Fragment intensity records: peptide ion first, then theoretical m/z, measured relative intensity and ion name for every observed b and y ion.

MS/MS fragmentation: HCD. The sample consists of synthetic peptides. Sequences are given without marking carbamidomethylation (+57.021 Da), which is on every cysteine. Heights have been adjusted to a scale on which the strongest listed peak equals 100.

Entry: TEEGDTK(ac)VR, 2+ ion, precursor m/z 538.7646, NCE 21
175.119 6 y_1
231.098 79 b_2
274.187 7 y_2
360.140 17 b_3
417.162 3 b_4
423.719 12 y_7²⁺
444.293 6 y_3
488.241 5 y_8²⁺
532.189 5 b_5
545.341 11 y_4
660.367 7 y_5
717.389 41 y_6
803.342 3 b_7
846.432 100 y_7
902.410 3 b_8
975.474 2 y_8

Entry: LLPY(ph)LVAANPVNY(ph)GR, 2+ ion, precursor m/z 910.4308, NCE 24
175.119 1 y_1
227.175 2 b_2
232.140 1 y_2
567.258 1 b_4
680.342 2 b_5
779.410 7 b_6
785.334 16 y_6
797.347 100 y_13²⁺
850.447 5 b_7
853.889 4 y_14²⁺
899.377 10 y_7
921.485 6 b_8
970.414 10 y_8
1035.527 4 b_9
1041.451 14 y_9
1140.520 6 y_10
1253.604 1 y_11
1593.686 1 y_13

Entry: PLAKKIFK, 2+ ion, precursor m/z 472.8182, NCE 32
147.113 34 y_1
211.144 38 b_2
282.181 16 b_3
294.181 23 y_2
326.231 1 b_6²⁺
367.750 6 y_6²⁺
399.765 6 b_7²⁺
407.265 16 y_3
410.276 9 b_4
424.292 25 y_7²⁺
535.360 21 y_4
538.371 11 b_5
651.455 12 b_6
663.455 20 y_5
734.492 100 y_6
798.524 15 b_7
847.576 53 y_7

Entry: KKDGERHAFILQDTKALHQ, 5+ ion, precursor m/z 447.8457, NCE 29
129.102 79 b_2²⁺
147.076 63 y_1
186.616 3 b_3²⁺
257.197 7 b_2
284.135 49 y_2
284.488 4 b_7³⁺
298.679 12 y_5²⁺
308.167 7 b_8³⁺
349.203 75 y_6²⁺
357.189 21 b_9³⁺
372.224 9 b_3
394.884 2 b_10³⁺
397.219 13 y_3
406.717 10 y_7²⁺
426.228 26 b_7²⁺
432.579 6 b_11³⁺
461.746 72 b_8²⁺
468.257 62 y_4
470.746 25 y_8²⁺
475.265 5 b_12³⁺
507.944 8 y_13³⁺
513.607 4 b_13³⁺
527.288 83 y_9²⁺
535.281 100 b_9²⁺
583.830 47 y_10²⁺
591.823 83 b_10²⁺
596.352 16 y_5
613.667 3 b_16³⁺
621.999 7 y_16³⁺
648.365 31 b_11²⁺
651.362 3 b_17³⁺
657.364 10 y_11²⁺
660.341 5 y_17³⁺
697.399 13 y_6
712.394 6 b_12²⁺
761.412 5 y_13²⁺
769.907 5 b_13²⁺
812.426 28 y_7
820.431 6 b_14²⁺
940.485 11 y_8
1053.569 5 y_9

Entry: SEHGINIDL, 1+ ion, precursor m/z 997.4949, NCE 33
354.141 41 b_3
411.162 100 b_4
524.246 56 b_5
638.289 66 b_6
644.361 1 y_6
751.373 33 b_7
781.420 26 y_7
866.400 22 b_8

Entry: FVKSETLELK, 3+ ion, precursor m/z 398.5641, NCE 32
147.113 100 y_1
247.144 14 b_2
251.665 3 y_4²⁺
260.197 87 y_2
296.160 2 b_5²⁺
346.684 2 b_6²⁺
375.239 3 b_3
389.239 47 y_3
462.271 8 b_4
474.274 23 y_8²⁺
502.324 35 y_4
523.808 5 y_9²⁺
591.314 9 b_5
603.371 19 y_5
692.361 16 b_6
732.414 7 y_6
805.445 2 b_7
819.446 49 y_7
947.541 4 y_8

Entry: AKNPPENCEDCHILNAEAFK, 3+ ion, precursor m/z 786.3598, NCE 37
147.113 41 y_1
183.113 11 y_3²⁺
200.139 100 b_2
294.181 46 y_2
314.182 77 b_3
365.218 48 y_3
494.261 23 y_4
521.788 7 y_9²⁺
565.298 26 y_5
601.803 10 y_10²⁺
679.341 34 y_6
726.785 8 b_12²⁺
783.327 3 b_13²⁺
792.425 66 y_7
803.853 6 y_13²⁺
860.875 11 y_14²⁺
905.509 27 y_8
925.396 8 y_15²⁺
973.922 22 y_16²⁺
1022.449 35 y_17²⁺
1042.568 9 y_9
1202.599 9 y_10
1315.504 2 b_11
1317.626 8 y_11
1446.668 2 y_12

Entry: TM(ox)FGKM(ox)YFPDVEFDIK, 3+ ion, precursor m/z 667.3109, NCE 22
147.113 2 y_1
249.090 14 b_2
260.197 8 y_2
396.159 3 b_3
446.191 14 b_7²⁺
481.745 63 y_8²⁺
519.725 53 b_8²⁺
555.279 7 y_9²⁺
568.251 3 b_9²⁺
625.765 5 b_10²⁺
651.335 5 y_5
675.299 2 b_11²⁺
739.820 2 b_12²⁺
750.403 7 y_6
802.887 7 y_13²⁺
865.430 7 y_7
870.868 7 b_14²⁺
876.421 36 y_14²⁺
891.374 15 b_7
962.483 100 y_8
1038.442 25 b_8
1109.551 2 y_9

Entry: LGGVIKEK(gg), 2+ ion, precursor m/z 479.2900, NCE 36
171.113 48 b_2
228.134 58 b_3
261.156 29 y_1
327.203 36 b_4
365.727 7 y_5²⁺
390.198 26 y_2
394.237 2 y_6²⁺
440.287 1 b_5
518.293 100 y_3
631.377 65 y_4
697.424 3 b_7
730.446 33 y_5
787.467 46 y_6
844.489 55 y_7

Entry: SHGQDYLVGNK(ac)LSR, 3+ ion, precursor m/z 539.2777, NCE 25
175.119 3 y_1
225.098 2 b_2
262.151 11 y_2
273.174 2 y_4²⁺
330.195 4 y_5²⁺
344.638 9 b_6²⁺
358.706 13 y_6²⁺
375.235 14 y_3
401.180 17 b_7²⁺
408.240 27 y_7²⁺
410.178 1 b_4
450.714 5 b_8²⁺
464.782 2 y_8²⁺
479.225 1 b_9²⁺
525.205 7 b_5
545.341 8 y_4
621.299 11 b_11²⁺
659.383 16 y_5
688.269 51 b_6
716.405 100 y_6
801.353 70 b_7
815.473 42 y_7
900.421 11 b_8
928.557 3 y_8
957.442 2 b_9

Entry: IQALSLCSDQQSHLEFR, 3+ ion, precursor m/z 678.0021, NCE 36
175.119 39 y_1
226.119 10 y_3²⁺
242.150 100 b_2
313.187 59 b_3
322.187 61 y_2
451.230 40 y_3
522.765 4 y_8²⁺
564.314 42 y_4
580.278 6 y_9²⁺
623.794 13 y_10²⁺
701.373 35 y_5
703.810 27 y_11²⁺
760.352 10 y_12²⁺
788.405 54 y_6
803.868 8 y_13²⁺
860.410 5 y_14²⁺
916.464 33 y_7
1044.522 38 y_8
1159.549 19 y_9
1246.581 48 y_10
1406.612 36 y_11
1606.728 7 y_13

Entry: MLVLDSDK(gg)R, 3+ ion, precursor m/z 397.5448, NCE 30
175.119 21 y_1
245.132 40 b_2
310.162 3 y_4²⁺
344.200 14 b_3
417.257 39 y_2
424.217 8 y_6²⁺
532.284 15 y_3
619.316 42 y_4
734.343 100 y_5
847.427 58 y_6
946.495 5 y_7

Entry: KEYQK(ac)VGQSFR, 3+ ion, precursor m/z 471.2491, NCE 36
175.119 16 y_1
258.145 3 b_2
322.187 6 y_2
360.190 6 b_5²⁺
409.219 22 y_3
421.208 6 b_3
438.235 4 b_7²⁺
537.278 14 y_4
549.267 15 b_4
594.299 100 y_5
693.368 21 y_6
719.372 13 b_5
818.441 1 b_6
863.473 2 y_7

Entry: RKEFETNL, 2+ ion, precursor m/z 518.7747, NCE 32
132.102 41 y_1
246.145 41 y_2
281.161 15 b_4²⁺
345.682 36 b_5²⁺
396.206 41 b_6²⁺
414.246 39 b_3
453.227 31 b_7²⁺
561.314 25 b_4
690.357 100 b_5
791.405 83 b_6
905.448 75 b_7